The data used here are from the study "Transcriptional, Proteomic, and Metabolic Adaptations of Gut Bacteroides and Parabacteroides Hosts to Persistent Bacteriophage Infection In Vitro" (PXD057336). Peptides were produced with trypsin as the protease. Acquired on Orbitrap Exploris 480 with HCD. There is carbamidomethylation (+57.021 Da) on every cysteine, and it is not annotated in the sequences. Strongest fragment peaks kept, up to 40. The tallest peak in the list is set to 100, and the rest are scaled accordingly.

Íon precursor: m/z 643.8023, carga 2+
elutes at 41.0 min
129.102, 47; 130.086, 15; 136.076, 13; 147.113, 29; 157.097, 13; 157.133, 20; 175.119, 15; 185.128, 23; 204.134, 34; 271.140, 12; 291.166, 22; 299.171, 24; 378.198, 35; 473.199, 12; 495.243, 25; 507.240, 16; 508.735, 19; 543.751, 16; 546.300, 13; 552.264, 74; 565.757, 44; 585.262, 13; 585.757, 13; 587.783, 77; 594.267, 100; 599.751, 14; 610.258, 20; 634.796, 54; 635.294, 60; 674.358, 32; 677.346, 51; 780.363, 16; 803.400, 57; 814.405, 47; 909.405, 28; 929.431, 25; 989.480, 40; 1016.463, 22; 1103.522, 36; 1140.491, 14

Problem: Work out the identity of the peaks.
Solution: 147.113 -> y1+ +K | 204.134 -> y2+ +G | 291.166 -> y3+ +S | 378.198 -> y4+ +S | 507.240 -> y5+ +E | 677.346 -> y7+ +GL | 814.405 -> y8+ +H | 929.431 -> y9+ +D | 1016.463 -> y10+ +S | 508.735 -> y10++ | 565.757 -> y11++ +N | 594.267 -> y12++ +G | 157.097 -> b2+ +VG | 271.140 -> b3+ +N | 473.199 -> b5+ +SD | 610.258 -> b6+ +H | 780.363 -> b8+ +GL | 909.405 -> b9+ +E | 1140.491 -> b12+ +SSG | 130.086 -> y1-NH3+ | 585.262 -> y12-H2O++ | 585.757 -> y12-NH3++ | 129.102 -> a2+ | 634.796 -> p-H2O++ | 635.294 -> p-NH3++

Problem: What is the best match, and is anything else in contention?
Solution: VGNSDHGLESSGK
Match confidence: very strong, 99%
Alternative assignments: none

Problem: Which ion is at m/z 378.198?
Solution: That's y4+ at m/z 378.198, in other words the last 4 residues (SSGK), charge 1+.

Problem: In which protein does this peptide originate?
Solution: Large ribosomal subunit protein uL2 (rplB, A0A139L2U1, Bacteroides intestinalis), residues 195 to 207 (shared; other genes: 2).